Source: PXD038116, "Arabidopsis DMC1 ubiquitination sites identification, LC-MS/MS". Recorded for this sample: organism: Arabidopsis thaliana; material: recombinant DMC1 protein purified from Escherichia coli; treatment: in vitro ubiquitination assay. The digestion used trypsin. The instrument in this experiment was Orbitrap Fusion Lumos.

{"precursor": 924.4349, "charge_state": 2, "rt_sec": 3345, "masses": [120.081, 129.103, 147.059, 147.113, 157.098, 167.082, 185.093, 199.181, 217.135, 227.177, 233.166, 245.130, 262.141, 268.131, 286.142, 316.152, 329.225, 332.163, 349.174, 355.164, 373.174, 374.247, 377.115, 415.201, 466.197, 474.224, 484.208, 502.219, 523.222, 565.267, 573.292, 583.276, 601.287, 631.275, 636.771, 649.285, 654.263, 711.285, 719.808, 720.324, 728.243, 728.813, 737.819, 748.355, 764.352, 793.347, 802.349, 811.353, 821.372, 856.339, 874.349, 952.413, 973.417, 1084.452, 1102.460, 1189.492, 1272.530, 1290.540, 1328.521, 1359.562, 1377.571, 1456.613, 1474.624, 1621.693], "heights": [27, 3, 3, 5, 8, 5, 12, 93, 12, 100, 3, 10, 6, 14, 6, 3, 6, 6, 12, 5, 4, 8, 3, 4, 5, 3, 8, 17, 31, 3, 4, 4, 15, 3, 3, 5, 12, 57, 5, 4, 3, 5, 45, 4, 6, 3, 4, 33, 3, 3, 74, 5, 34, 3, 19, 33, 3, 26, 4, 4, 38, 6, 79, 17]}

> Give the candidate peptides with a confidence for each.
IIFPSTSEVYGMC[+71.0371]SDK
Confidence: high

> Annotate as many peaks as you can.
[(227.177, "b2"), (199.181, "a2"), (1474.624, "y13"), (874.349, "y7"), (711.285, "y6"), (737.819, "y13++"), (1377.571, "y12"), (973.417, "y8"), (1189.492, "y10"), (811.353, "y14++"), (523.222, "y4"), (120.081, "F immonium"), (1290.540, "y11"), (1102.460, "y9"), (502.219, "int PSTSE"), (1621.693, "y14"), (601.287, "int PSTSEV"), (268.131, "int PST-H2O"), (217.135, "int FP-CO"), (349.174, "y3"), (654.263, "y5"), (185.093, "int PS"), (245.130, "int FP"), (157.098, "int PS-CO"), (374.247, "b3"), (332.163, "int FPS"), (286.142, "int PST"), (262.141, "y2"), (1456.613, "y13-H2O"), (728.813, "y13-H2O++"), (147.113, "y1"), (167.082, "int PS-H2O"), (373.174, "int PSTS"), (1359.562, "y12-H2O"), (802.349, "y14-H2O++"), (377.115, "int C[+71.0371]SD"), (636.771, "y11-H2O++"), (129.103, "y1-H2O"), (1084.452, "y9-H2O"), (1272.530, "y11-H2O"), (856.339, "y7-H2O"), (316.152, "int SEV")]